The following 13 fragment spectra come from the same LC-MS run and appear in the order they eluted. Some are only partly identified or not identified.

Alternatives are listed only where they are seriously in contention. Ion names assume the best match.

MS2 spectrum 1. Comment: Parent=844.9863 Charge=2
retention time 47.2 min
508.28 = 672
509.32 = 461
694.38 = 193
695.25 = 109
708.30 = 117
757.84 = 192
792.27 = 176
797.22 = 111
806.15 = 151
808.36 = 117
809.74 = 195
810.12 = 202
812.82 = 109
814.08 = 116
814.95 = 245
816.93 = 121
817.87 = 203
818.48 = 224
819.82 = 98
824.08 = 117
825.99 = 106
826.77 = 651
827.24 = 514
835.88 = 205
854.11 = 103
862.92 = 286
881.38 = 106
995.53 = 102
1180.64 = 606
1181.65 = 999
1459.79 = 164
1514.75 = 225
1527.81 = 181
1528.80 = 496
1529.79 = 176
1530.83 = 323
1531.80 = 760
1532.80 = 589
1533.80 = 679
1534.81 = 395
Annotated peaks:
mz,ion
508.28,y4
1180.64,b6
694.38,y6
808.36,b2
695.25,y6 13C
Matches:
* (tmtpro)-AK(tmtpro)GEADAYVR picked at isotope +1: 99%
PTMs: a TMTpro tag on the N-terminus and a TMTpro tag on K2
Elemental formula: C62[13C]14H124N16[15N]4O22
Bonds covered: 3 of 9

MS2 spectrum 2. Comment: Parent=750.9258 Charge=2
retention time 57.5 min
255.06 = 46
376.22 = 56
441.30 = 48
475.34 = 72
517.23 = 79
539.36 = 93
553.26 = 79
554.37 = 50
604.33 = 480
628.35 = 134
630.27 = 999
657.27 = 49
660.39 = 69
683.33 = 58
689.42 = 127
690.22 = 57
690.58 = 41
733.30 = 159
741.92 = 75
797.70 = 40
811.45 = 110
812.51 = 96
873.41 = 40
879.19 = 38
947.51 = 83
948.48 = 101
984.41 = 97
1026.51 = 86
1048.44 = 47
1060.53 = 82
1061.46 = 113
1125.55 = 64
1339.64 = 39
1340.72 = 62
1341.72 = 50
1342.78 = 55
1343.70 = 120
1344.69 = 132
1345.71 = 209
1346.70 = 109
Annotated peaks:
mz,ion
689.42,b4
811.45,y7
947.51,b6
1060.53,b7
553.26,y5
475.34,b2
376.22,b1
Matches:
* (tmtpro)-AVVDEELPPAR picked at isotope +1: 65%
* something unlisted: 35%

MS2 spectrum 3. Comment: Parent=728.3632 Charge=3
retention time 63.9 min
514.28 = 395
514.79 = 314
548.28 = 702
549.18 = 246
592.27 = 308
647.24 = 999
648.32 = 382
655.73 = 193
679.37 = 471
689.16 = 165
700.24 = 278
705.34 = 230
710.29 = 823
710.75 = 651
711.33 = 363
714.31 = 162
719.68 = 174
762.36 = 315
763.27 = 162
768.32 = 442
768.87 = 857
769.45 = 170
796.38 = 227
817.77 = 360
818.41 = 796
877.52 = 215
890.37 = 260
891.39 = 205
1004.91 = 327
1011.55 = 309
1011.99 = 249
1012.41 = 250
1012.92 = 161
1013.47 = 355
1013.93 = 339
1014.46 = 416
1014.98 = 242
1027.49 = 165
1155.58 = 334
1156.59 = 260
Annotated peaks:
mz,ion
647.24,y5
768.87,b11(2+)
548.28,y4
710.75,b10(2+)
514.28,y8(2+)
648.32,y5 13C
817.77,b12(2+)
1155.58,b8
1004.91,b15(2+)
762.36,y6
592.27,b3
890.37,y7
1156.59,b8 13C
549.18,y4 13C
705.34,b4
796.38,y13(2+)
877.52,b6
689.16,y11(2+)
1027.49,y8
763.27,y6 13C
Matches:
* (tmtpro)-ATDLTAYDHQDVPFER picked at isotope +1: 99%
PTMs: a TMTpro tag on the N-terminus
Elemental formula: C90[13C]7H145N23[15N]2O32
Bonds covered: 10 of 15

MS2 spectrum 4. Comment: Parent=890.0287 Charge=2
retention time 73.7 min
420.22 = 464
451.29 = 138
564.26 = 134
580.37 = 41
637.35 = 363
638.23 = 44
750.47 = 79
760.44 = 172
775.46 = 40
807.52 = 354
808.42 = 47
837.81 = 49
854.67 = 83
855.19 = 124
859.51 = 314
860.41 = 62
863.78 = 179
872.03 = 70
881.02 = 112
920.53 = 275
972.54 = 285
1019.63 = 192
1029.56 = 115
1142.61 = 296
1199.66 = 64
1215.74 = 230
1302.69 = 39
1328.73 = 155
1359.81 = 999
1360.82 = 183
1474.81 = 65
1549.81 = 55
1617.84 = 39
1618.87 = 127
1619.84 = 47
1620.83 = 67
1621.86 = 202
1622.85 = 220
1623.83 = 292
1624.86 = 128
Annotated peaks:
mz,ion
1359.81,y11
420.22,b1
637.35,y3
807.52,y5
859.51,b6
1142.61,b9
972.54,b7
920.53,y6
1215.74,y9
1019.63,y7
1360.82,y11 13C
760.44,b5
1328.73,b11
451.29,y1
564.26,b3
1029.56,b8
881.02,precursor-18(2+)
750.47,y4
1199.66,b10
860.41,b6 13C
808.42,y5 13C
638.23,y3 13C
580.37,y2
1302.69,y10
Matches:
* (tmtpro)-N(deam)GSPVVLGIGEK(tmtpro): 99%
PTMs: a TMTpro tag on the N-terminus, deamidation on N1 and a TMTpro tag on K12
Elemental formula: C67[13C]14H137N15[15N]4O24
Precursor error: -0.4 ppm
Bonds covered: 10 of 11

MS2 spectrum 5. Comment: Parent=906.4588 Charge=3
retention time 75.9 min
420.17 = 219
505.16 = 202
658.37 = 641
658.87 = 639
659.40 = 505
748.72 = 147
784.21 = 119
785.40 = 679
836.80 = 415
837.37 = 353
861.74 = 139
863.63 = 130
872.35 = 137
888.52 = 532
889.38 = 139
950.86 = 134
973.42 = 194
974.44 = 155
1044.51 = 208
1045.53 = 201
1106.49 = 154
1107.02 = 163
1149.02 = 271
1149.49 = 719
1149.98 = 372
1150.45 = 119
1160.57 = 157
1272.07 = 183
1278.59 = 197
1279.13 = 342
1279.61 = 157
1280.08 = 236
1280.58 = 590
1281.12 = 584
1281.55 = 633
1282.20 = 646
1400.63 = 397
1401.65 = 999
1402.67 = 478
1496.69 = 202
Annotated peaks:
mz,ion
1149.49,b19(2+)
658.37,b9(2+)
836.80,y15(2+)
1400.63,y13
1149.02,y21(2+)
420.17,b1
1044.51,b7
505.16,y4
973.42,y8
1106.49,b18(2+)
872.35,b14(2+)
950.86,y17(2+)
Matches:
* (tmtpro)-DLGPELDRDPGSSVPELESGWR picked at isotope +2: 75%
* something unlisted: 25%

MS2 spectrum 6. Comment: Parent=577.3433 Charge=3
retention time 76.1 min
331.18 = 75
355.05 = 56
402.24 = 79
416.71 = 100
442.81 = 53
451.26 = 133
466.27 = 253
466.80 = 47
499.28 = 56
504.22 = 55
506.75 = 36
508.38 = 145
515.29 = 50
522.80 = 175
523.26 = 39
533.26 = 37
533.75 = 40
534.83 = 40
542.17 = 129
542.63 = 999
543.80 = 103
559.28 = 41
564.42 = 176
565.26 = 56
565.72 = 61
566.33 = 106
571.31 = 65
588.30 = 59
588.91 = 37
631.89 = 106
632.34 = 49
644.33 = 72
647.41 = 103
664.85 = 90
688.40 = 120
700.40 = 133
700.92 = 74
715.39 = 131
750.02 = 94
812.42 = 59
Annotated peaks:
mz,ion
542.63,y11(2+)
508.38,b7(2+)
700.40,b11(2+)
715.39,y7
647.41,b3
750.02,b12(2+)
664.85,b10(2+)
402.24,y4
331.18,y3
644.33,y6
515.29,y5
Matches:
* (tmtpro)-ITQPTGIAEIAVGR: 90%
PTMs: a TMTpro tag on the N-terminus
Elemental formula: C70[13C]7H133N19[15N]2O23
Precursor error: +1.3 ppm
Bonds covered: 7 of 13

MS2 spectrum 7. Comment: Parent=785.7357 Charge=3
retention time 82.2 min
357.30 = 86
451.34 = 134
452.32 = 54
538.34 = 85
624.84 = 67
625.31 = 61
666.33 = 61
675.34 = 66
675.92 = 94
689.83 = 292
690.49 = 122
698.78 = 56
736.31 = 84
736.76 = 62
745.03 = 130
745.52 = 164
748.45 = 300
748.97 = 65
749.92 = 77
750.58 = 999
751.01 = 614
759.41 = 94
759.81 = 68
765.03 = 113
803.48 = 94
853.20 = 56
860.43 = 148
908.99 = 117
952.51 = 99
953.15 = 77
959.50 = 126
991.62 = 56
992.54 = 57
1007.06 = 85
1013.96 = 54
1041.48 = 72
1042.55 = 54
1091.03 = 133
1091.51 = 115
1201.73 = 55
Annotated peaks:
mz,ion
748.45,b11(2+)
860.43,y10
1091.03,b20(2+)
959.50,y11
803.48,y9
992.54,b6
698.78,b10(2+)
Matches:
* (tmtpro)-ALLN(deam)C(cam)DGFTVVGGGDSAAAVR: 75%
* something unlisted: 25%

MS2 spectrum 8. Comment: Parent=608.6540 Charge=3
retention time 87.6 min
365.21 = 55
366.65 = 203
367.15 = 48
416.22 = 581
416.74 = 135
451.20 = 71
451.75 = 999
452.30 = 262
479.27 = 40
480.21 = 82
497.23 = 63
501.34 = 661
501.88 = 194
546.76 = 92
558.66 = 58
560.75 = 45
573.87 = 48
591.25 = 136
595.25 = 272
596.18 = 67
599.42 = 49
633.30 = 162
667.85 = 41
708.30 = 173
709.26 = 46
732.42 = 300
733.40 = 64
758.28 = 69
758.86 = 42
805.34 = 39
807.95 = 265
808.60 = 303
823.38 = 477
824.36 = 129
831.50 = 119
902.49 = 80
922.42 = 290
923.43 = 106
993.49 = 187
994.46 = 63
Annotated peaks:
mz,ion
451.75,b7(2+)
501.34,b8(2+)
416.22,b6(2+) or b2-17
823.38,y6
732.42,b5
922.42,y7
595.25,y4
993.49,y8
708.30,y5
633.30,b4
824.36,y6 13C
831.50,b6
923.43,y7 13C
546.76,y9(2+)
480.21,y3
902.49,b7
596.18,y4 13C
733.40,b5 13C
994.46,y8 13C
497.23,y8(2+)
365.21,y2
709.26,y5 13C
805.34,y6-18
Matches:
* (tmtpro)-GAAEVVAVDLDDW(kyn)R: 85%
* something unlisted: 15%
PTMs: a TMTpro tag on the N-terminus and oxidation to kynurenine on W13
Elemental formula: C73[13C]7H127N19[15N]2O27
Precursor error: +0.9 ppm
Bonds covered: 9 of 13

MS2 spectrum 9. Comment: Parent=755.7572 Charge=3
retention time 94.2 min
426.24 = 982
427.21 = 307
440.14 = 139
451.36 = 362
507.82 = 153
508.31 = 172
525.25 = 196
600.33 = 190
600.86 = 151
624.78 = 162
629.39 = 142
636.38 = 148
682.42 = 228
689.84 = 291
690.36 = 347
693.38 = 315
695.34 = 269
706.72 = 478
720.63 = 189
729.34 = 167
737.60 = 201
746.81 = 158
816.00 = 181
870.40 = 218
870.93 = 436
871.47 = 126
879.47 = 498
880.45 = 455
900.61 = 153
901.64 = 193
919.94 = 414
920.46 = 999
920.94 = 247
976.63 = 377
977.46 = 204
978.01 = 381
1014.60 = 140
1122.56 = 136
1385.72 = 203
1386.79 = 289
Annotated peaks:
mz,ion
920.46,b16(2+)
426.24,y4
879.47,y9
870.93,b15(2+)
451.36,b6(2+)
693.38,b11(2+)
427.21,y4 13C
682.42,y14(2+)
1385.72,b11
525.25,y5
901.64,b6
600.33,b3-18 or b9(2+)
508.31,y5-17
636.38,y7-17
1014.60,b7
440.14,y9(2+)
1122.56,y12
Matches:
* (tmtpro)-IAELLGLQGGEPEGAVPGPR picked at isotope +1: 90%
PTMs: a TMTpro tag on the N-terminus
Elemental formula: C94[13C]7H167N25[15N]2O31
Bonds covered: 6 of 19

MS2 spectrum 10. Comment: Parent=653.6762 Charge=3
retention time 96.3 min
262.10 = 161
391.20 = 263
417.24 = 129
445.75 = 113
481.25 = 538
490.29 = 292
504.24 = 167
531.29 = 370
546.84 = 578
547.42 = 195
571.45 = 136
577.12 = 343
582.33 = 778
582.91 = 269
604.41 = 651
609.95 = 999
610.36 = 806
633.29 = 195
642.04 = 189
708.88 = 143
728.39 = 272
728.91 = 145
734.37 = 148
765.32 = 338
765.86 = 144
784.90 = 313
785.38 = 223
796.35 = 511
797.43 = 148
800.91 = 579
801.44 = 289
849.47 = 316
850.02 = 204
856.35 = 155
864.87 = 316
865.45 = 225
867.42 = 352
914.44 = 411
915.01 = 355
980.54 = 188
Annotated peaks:
mz,ion
800.91,b11(2+)
914.44,b13(2+)
765.32,b10(2+)
864.87,b12(2+)
801.44,y7
391.20,a1
734.37,b3
708.88,b9(2+)
Matches:
* (tmtpro)-NWEVNNPEELAQVL: 60%
* something unlisted: 40%

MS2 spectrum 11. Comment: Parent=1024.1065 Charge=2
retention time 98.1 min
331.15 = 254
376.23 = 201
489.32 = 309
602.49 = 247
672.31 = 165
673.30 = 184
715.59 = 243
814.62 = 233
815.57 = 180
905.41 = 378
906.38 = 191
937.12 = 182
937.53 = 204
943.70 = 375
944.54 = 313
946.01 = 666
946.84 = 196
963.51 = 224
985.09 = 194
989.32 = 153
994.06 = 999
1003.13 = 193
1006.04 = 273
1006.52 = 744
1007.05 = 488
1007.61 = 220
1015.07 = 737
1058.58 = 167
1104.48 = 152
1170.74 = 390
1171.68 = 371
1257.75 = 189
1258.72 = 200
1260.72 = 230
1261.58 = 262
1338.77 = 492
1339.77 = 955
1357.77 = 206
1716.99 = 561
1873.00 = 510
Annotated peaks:
mz,ion
1339.77,b10-18
1015.07,precursor-18(2+)
1716.99,b13
1873.00,b14
943.70,b6
489.32,b2
331.15,y2
602.49,b3
715.59,b4
814.62,b5
1357.77,b10
376.23,b1
1258.72,b9
673.30,y5-17
937.12,b14(2+)
1058.58,b7
672.31,y5-18
989.32,y8
1104.48,y9
Matches:
* (tmtpro)-ALILVEN(deam)LSVPFDRR: 75%
* (tmtpro)-ALILVENLSVPFDRR picked at isotope +1: 15%

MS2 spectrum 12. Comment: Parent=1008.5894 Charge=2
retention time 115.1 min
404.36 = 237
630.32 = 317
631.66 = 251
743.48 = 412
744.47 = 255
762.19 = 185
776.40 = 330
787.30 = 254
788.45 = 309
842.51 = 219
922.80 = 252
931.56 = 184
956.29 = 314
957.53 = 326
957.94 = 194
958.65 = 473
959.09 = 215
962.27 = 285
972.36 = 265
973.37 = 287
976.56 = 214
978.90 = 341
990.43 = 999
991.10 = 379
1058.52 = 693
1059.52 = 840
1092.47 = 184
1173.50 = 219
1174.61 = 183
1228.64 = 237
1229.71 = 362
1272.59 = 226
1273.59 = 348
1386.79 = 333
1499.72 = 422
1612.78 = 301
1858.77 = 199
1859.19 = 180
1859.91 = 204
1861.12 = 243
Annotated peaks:
mz,ion
1058.52,y10
743.48,b4
957.53,b6
630.32,b3
744.47,b4 13C
787.30,y7
404.36,b1
1228.64,b9
1272.59,y12
842.51,b5
1173.50,y11
1174.61,y11 13C
Matches:
* (tmtpro)-VLLLVDGVDELLAGER picked at isotope +1: 85%
* something unlisted: 15%
PTMs: a TMTpro tag on the N-terminus
Elemental formula: C84[13C]7H156N20[15N]2O28
Bonds covered: 6 of 15

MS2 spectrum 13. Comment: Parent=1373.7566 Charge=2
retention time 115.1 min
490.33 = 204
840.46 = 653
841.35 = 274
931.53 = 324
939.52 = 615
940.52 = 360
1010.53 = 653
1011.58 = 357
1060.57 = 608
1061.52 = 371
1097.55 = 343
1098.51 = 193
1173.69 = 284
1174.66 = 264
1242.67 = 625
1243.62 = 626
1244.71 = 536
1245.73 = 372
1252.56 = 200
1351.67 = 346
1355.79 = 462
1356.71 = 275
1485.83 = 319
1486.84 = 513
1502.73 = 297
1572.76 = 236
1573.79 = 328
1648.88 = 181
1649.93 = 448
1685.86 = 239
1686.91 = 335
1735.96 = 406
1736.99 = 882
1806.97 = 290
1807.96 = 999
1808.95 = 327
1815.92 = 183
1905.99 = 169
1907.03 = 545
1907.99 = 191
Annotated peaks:
mz,ion
840.46,b5
1010.53,b7
1242.67,b9-18
939.52,b6
1060.57,y9
1244.71,y11
1735.96,y15
1245.73,y11 13C
1061.52,y9 13C
940.52,b6 13C
1011.58,b7 13C
1097.55,b8
931.53,y8
1485.83,y13
1806.97,y16
1173.69,y10
841.35,b5 13C
1174.66,y10 13C
1685.86,b13
1572.76,b12
490.33,y4
1098.51,b8 13C
1648.88,y14
1905.99,y17
Matches:
* (tmtpro)-AATYEVASYIQAIEQLTVTTLR picked at isotope +1: 65%
* (tmtpro)-AATYEVASYIQ(deam)AIEQLTVTTLR: 25%

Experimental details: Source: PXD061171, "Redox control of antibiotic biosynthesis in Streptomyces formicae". The sample under study is from Streptomyces formicae. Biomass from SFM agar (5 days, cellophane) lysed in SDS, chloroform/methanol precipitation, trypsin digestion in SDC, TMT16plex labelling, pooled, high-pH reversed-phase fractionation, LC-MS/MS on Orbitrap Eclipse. The sample: material: whole-cell biomass; medium: SFM agar; time: 5 days growth. Digest: trypsin. The fragmentation method was CID, and the measurements were made on Orbitrap Eclipse. The fragment scans are low resolution (about ±0.5 m/z).